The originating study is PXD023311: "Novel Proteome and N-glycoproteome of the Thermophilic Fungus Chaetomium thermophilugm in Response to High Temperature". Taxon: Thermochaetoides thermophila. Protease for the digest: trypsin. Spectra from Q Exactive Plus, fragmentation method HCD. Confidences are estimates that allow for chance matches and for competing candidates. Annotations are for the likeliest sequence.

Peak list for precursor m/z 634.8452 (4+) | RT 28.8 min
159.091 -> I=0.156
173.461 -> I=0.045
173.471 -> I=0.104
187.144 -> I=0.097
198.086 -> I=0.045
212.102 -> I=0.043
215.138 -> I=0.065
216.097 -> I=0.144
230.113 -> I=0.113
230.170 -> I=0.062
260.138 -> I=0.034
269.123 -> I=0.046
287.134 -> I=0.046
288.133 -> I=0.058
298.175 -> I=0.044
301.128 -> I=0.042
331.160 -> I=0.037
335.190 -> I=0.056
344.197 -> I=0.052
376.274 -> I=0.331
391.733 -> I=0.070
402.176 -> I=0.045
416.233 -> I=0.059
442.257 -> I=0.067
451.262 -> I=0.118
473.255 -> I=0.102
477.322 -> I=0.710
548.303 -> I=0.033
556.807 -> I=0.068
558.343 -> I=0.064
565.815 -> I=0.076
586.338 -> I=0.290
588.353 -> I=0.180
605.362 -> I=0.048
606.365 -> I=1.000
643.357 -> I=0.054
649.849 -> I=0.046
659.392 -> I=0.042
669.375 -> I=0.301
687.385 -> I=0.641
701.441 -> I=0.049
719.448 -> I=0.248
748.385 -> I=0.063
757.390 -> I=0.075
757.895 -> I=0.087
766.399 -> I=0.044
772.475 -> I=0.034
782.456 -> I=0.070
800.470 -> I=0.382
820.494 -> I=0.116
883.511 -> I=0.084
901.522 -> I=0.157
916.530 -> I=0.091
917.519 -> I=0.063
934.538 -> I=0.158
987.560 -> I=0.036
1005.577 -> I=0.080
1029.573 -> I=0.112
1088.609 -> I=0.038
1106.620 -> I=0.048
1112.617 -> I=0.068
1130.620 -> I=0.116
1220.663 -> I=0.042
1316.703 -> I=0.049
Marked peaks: 159.091 = Imm-W, 187.144 = int. LT-CO, 198.086 = int. NT-H2O, 212.102 = int. TQ-H2O, 215.138 = int. LT, 216.097 = int. NT, 230.113 = int. TQ, 230.170 = whole tag, 260.138 = int. TW-CO, 269.123 = int. NTA-H2O, 287.134 = int. NTA, 288.133 = int. TW, 301.128 = int. WN, 331.160 = int. TQT, 376.274 = y1, 402.176 = int. TWN, 416.233 = b2, 473.255 = b3, 477.322 = y2, 558.343 = a4, 586.338 = b4, 588.353 = y3-H2O, 606.365 = y3, 659.392 = a5, 669.375 = b5-H2O, 687.385 = b5, 701.441 = y4-H2O, 719.448 = y4, 772.475 = a6, 782.456 = b6-H2O, 800.470 = b6, 820.494 = y5, 883.511 = b7-H2O, 901.522 = b7, 916.530 = y6-H2O, 917.519 = y6-NH3, 934.538 = y6, 987.560 = y7-H2O, 1005.577 = y7, 1029.573 = b8, 1088.609 = y8-H2O, 1106.620 = y8, 1112.617 = b9-H2O, 1130.620 = b9, 1220.663 = y9, 1316.703 = b10
Candidates:
1. (tmt)-AN(deam)GLTLTQTWNTANTLETK(tmt) [0.98]
Modified residues: a TMT 6/10/11-plex tag on the N-terminus, deamidation on N2 and a TMT 6/10/11-plex tag on K19
Chemical formula: C105[13C]8H184N26[15N]2O37
Theoretical neutral mass: 2535.3586 Da
Precursor error: -2.7 ppm
Protein match: Mitochondrial outer membrane protein porin (CTHT_0063120, G0SEB1)
Position in protein: 65-83
Organism: Chaetomium thermophilum